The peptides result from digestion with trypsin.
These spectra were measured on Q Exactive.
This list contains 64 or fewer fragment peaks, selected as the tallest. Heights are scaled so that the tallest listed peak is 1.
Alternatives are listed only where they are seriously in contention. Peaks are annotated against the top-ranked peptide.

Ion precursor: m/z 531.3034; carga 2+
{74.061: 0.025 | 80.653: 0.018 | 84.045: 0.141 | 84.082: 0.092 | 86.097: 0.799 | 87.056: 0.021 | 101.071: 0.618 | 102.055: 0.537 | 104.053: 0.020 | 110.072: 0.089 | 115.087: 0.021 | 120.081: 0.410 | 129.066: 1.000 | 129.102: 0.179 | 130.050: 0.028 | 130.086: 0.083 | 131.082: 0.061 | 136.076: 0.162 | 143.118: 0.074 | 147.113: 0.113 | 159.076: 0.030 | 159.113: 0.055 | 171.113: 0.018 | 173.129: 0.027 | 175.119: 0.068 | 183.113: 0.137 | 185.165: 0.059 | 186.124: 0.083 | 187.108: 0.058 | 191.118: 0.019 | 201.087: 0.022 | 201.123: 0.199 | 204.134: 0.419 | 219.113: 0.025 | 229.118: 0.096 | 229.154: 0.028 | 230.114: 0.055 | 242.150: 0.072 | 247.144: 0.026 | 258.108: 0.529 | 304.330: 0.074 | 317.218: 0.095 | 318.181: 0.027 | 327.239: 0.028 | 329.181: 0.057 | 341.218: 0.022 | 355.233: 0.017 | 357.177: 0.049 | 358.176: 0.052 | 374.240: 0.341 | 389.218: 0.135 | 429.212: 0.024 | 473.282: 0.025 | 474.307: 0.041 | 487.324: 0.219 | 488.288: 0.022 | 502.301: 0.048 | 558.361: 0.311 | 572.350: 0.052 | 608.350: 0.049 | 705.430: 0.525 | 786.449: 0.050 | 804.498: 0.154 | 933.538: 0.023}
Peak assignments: 84.045 -> imm. E-18 | 84.082 -> imm. K-17 | 86.097 -> imm. L/I | 101.071 -> a_2 | 102.055 -> imm. E | 120.081 -> imm. F | 129.066 -> b_2 | 129.102 -> y_1-18 | 130.086 -> y_1-17 | 143.118 -> int. LG-28 | 147.113 -> y_1 | 171.113 -> int. LG | 186.124 -> y_2-18 | 187.108 -> y_2-17 | 191.118 -> int. FA-28 | 201.087 -> int. AE | 201.123 -> int. EV-28 | 204.134 -> y_2 | 219.113 -> int. FA | 229.118 -> int. EV | 230.114 -> a_3 | 242.150 -> int. ALG | 247.144 -> int. VF | 258.108 -> b_3 | 317.218 -> y_3 | 318.181 -> int. VFA | 329.181 -> a_4 | 341.218 -> int. LGIG | 355.233 -> int. ALGI | 357.177 -> b_4 | 374.240 -> y_4 | 389.218 -> int. FALG | 487.324 -> y_5 | 558.361 -> y_6 | 705.430 -> y_7 | 804.498 -> y_8 | 933.538 -> y_9
Ranking:
1. GAEVFALGIGK (prob. 99%)
Modified residues: none | Chemical formula: C49H80N12O14 | Mass error: +0.5 ppm | Intensity explained: 85% | Measured neutral mass: 1060.592 Da | Order not shown by the fragments: G1-A2